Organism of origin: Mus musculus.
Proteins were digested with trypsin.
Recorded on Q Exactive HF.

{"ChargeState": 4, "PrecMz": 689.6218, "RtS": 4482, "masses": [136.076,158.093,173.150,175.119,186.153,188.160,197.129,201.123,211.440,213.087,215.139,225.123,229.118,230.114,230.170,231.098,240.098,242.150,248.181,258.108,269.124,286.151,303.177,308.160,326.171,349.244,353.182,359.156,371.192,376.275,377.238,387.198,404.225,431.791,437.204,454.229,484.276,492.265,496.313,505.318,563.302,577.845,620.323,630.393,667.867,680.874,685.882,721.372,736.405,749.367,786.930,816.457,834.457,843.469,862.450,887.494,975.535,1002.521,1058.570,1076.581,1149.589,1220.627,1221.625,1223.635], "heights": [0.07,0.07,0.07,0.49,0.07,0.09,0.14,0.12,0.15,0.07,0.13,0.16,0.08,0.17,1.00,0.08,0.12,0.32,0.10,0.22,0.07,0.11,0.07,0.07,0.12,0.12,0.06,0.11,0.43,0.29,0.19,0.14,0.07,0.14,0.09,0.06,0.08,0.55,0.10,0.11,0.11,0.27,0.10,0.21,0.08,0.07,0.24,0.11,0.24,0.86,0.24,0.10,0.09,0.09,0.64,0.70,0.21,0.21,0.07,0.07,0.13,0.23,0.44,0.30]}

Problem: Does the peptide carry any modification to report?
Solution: Yes, the peptide carries a TMT 6/10/11-plex tag on K17 and a TMT 6/10/11-plex tag on K19.

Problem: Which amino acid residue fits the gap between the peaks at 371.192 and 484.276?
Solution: gap=113.084; residue=leucine or isoleucine (L/I); residue mass=113.084

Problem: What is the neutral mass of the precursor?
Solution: 2754.458 Da = 4 × (m/z − 1.00728).

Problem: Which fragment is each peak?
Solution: 376.275 y1 +K(+229.16); 505.318 y2 +E; 431.791 y3++ +K(+229.16); 496.313 y4++ +E; 577.845 y5++ +Y; 685.882 y7++ +SE; 736.405 y8++ +T; 786.930 y9++ +T; 843.469 y10++ +I; 242.150 b2 +IQ; 371.192 b3 +E; 484.276 b4 +I; 225.123 b2-NH3; 353.182 b3-H2O; 359.156 TEQ internal; 136.076 immonium Y; 230.170 tag ion

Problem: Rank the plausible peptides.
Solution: IQEITEQLDITTSEYEK(+229.16)EK(+229.16) [high]